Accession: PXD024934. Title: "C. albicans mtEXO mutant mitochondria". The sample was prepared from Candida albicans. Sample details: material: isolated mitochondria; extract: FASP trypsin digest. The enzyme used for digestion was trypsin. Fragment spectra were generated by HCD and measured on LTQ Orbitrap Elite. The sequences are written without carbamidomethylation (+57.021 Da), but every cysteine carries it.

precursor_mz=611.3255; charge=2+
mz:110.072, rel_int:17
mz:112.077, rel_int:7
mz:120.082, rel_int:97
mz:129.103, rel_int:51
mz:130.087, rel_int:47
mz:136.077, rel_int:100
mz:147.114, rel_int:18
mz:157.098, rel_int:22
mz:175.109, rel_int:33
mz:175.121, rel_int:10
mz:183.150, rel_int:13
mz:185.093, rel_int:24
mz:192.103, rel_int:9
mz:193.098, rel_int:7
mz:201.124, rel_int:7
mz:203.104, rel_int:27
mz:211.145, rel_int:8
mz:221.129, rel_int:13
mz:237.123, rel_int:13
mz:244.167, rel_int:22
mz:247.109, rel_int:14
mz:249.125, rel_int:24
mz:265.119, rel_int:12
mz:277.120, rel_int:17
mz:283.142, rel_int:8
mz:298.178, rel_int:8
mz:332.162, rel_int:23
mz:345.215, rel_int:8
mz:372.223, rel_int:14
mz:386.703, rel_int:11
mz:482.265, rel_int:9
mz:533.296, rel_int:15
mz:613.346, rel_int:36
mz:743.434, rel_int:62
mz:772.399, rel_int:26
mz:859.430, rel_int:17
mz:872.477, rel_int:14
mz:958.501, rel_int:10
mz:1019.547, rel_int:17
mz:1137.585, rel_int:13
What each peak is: 120.082 = immonium F | 129.103 = y1-H2O | 130.087 = y1-NH3 | 147.114 = y1 | 175.109 = a2 | 183.150 = int. PI-CO | 185.093 = b2-H2O | 201.124 = int. IS | 203.104 = b2 | 211.145 = int. PI | 221.129 = int. TF-CO | 244.167 = y2 | 249.125 = int. TF | 277.120 = int. FE | 298.178 = int. PIS | 332.162 = b3-H2O | 345.215 = y3 | 372.223 = y7²⁺ | 533.296 = y5 | 743.434 = y7 | 859.430 = b8-H2O | 872.477 = y8 | 1019.547 = y9
Proposed peptide: TTFEPISTTPK
ID confidence: almost certain
Competing matches: nothing close
Elemental formula: C55H88N12O19
Calculated monoisotopic mass: 1220.6289 Da
Error: +6.2 ppm
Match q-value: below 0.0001
Protein match: Peroxisomal hydratase-dehydrogenase-epimerase (FOX2, A0A1D8PJ13)
Taxon: Candida albicans
Precursor neutral mass: 1220.636 Da